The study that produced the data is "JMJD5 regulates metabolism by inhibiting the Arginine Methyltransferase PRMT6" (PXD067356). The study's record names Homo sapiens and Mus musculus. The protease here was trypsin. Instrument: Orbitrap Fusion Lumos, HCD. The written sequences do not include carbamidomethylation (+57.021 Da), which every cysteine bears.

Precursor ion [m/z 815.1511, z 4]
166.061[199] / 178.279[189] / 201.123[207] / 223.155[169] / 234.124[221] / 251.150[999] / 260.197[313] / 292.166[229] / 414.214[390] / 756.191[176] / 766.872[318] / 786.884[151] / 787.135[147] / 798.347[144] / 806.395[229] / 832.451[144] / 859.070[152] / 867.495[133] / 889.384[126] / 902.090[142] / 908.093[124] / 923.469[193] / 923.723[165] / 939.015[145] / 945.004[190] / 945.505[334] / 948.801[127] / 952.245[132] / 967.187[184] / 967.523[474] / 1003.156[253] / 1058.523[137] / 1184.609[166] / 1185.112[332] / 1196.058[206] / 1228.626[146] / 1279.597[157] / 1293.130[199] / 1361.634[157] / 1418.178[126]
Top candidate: unknown
Observed mass: 3256.575 Da